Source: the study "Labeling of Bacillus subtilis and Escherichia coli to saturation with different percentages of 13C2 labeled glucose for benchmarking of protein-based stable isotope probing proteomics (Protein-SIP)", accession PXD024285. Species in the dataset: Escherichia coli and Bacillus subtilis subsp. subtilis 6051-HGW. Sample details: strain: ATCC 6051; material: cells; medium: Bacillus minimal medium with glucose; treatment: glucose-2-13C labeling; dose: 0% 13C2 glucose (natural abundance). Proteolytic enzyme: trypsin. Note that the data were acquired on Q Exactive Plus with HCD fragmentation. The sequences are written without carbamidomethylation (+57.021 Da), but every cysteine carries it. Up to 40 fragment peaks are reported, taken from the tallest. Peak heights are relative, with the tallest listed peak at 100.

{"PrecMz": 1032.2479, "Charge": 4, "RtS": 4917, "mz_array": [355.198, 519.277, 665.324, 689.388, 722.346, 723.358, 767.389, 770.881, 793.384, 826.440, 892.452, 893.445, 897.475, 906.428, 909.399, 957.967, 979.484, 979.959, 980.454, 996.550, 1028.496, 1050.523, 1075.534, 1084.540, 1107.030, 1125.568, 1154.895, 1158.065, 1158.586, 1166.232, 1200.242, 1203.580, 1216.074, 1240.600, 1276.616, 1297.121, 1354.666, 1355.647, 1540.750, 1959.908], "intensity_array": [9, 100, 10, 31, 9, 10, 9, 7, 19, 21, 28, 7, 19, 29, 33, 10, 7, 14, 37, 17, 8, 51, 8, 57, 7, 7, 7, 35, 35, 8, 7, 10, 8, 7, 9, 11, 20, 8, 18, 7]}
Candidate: AVLDEHGAVSAPEKEYDFPGVTCISVNDEVAHGIPSTSK
Match confidence: 0.99
Other candidates: nothing close
PTMs: only the fixed ones; Molecular formula: C179H277N47O63S; Calculated monoisotopic mass: 4124.9637 Da; Mass error: -0.3 ppm; Explained intensity: 77%; Backbone bonds with an ion: 21 of 38; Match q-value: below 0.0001; Residues whose order the peaks leave open: A1-E5, P12-E13, K14-E15, Y16-D17, G20-V21, T22-I24, S25-V26, D28-E29, G33-I34, P35-K39
Identified fragments:
355.198 → PEK internal
519.277 → y5
665.324 → b6
689.388 → y7
722.346 → b7
723.358 → y21^3
767.389 → b15^2
770.881 → y15^2
793.384 → b8
826.440 → y8
892.452 → b9
897.475 → y9
906.428 → b17^2
957.967 → y18^2
979.484 → b10
979.959 → b18^2
996.550 → y10
1028.496 → b19^2
1050.523 → b11
1075.534 → y21-H2O^2
1084.540 → y21^2
1158.065 → y22^2
1200.242 → y34^3
1240.600 → y12
1276.616 → b13
1297.121 → y24^2
1354.666 → y13
1540.750 → y15